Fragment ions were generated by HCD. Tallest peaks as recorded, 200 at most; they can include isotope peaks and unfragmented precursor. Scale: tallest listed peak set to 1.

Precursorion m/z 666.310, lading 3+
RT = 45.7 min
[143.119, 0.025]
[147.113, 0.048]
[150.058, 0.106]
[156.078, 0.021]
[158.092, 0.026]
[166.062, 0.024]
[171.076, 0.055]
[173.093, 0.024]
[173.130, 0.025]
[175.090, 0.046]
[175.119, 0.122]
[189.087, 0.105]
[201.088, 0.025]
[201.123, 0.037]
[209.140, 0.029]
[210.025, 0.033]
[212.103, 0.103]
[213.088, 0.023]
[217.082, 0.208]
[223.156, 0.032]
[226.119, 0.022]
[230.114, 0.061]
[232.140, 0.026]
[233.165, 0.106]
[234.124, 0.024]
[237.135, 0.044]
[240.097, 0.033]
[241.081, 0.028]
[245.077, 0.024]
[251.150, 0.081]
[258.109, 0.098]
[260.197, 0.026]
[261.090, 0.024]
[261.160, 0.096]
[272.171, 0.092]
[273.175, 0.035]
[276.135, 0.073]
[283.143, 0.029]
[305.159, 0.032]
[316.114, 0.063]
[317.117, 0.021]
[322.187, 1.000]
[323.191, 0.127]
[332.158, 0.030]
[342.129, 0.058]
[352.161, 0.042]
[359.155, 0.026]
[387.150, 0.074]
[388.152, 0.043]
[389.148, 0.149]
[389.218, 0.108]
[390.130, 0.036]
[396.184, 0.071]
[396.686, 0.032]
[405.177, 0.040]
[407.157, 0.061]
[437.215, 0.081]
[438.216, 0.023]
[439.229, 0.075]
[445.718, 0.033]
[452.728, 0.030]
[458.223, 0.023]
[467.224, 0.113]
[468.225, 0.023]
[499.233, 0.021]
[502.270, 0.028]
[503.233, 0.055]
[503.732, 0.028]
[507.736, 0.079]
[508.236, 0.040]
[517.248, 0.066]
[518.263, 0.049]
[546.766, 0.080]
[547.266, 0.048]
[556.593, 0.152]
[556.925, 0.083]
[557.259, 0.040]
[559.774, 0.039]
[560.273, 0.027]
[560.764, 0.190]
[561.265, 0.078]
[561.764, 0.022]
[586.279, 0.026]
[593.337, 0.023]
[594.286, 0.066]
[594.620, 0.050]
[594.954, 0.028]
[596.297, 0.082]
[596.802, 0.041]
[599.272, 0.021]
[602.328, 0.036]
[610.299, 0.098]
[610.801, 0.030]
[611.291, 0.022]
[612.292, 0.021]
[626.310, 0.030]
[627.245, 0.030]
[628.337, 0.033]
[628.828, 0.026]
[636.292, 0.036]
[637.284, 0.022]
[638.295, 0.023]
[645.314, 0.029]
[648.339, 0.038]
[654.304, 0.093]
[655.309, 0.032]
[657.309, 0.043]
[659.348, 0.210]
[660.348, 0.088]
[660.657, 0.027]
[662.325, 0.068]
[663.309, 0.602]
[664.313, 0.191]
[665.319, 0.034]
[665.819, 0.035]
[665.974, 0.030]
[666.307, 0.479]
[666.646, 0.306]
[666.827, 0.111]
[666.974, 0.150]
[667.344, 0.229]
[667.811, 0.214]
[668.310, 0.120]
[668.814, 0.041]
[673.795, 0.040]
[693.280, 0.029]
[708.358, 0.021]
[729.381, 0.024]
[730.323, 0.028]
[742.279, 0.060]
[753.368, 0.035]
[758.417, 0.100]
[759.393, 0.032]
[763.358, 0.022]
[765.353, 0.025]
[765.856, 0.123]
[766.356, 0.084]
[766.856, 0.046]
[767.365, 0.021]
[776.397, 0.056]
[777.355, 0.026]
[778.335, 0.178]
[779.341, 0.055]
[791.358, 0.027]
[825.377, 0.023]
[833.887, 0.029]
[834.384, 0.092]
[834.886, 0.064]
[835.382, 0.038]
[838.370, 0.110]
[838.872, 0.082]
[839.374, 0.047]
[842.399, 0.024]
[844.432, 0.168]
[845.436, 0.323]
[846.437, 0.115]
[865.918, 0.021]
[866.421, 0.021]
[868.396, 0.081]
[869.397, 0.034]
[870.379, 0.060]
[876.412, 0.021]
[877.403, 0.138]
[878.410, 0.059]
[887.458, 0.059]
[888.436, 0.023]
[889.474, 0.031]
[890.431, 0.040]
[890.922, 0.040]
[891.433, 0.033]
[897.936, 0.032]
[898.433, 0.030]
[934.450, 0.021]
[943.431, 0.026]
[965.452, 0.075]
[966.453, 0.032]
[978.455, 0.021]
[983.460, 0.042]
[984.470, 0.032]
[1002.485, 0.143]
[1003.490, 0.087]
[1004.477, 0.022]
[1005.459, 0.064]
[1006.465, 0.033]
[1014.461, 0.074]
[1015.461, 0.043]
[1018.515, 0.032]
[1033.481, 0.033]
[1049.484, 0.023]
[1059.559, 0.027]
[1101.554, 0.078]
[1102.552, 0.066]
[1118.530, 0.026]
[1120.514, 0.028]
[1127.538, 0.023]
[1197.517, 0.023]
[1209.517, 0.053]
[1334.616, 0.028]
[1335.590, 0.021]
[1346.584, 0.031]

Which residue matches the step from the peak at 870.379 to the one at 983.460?
The gap comes to 113.081. The residue that fits is leucine or isoleucine (L/I), residue mass 113.084.

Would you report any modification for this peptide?
Yes, the peptide bears carbamidomethylation on C5 and deamidation on N14.

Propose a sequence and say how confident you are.
SELHC[+57.0215]DKLHVDPEN[+0.9840]FR, very high

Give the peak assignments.
158.09 → y1-NH3
175.12 → y1
189.09 → a2
209.14 → int. HV-CO
213.09 → int. DP
217.08 → b2
223.16 → int. LH-CO
237.14 → int. HV
245.08 → int. EN[+0.9840]
251.15 → int. LH
305.16 → y2-NH3
322.19 → y2
323.19 → y2 isotope
332.16 → y5^2
342.13 → int. DPE
352.16 → int. HVD
437.22 → y3
438.22 → y3 isotope
439.23 → a4
467.22 → b4
468.23 → b4 isotope
507.74 → y8^2
508.24 → y8^2 isotope
517.25 → int. C[+57.0215]DKL
556.59 → y13^3
556.93 → y13^3 isotope
557.26 → y13^3 2nd isotope
560.76 → b9^2
561.27 → b9^2 isotope
561.76 → b9^2 2nd isotope
594.29 → y14^3
594.62 → y14^3 isotope
594.95 → y14^3 2nd isotope
610.30 → b10^2
610.80 → b10^2 isotope
663.31 → y5
664.31 → y5 isotope
665.32 → y5 2nd isotope
666.31 → precursor^3
666.65 → precursor^3 isotope
742.28 → b6
765.86 → y12^2
766.36 → y12^2 isotope
766.86 → y12^2 2nd isotope
778.34 → y6
779.34 → y6 isotope
825.38 → y13-H2O^2
834.38 → y13^2
834.89 → y13^2 isotope
835.38 → y13^2 2nd isotope
838.37 → b14^2
838.87 → b14^2 isotope
839.37 → b14^2 2nd isotope
870.38 → b7
877.40 → y7
878.41 → y7 isotope
965.45 → b8-H2O
966.45 → b8-H2O isotope
983.46 → b8
984.47 → b8 isotope
1014.46 → y8
1015.46 → y8 isotope
1120.51 → b9
1127.54 → y9
1334.62 → b11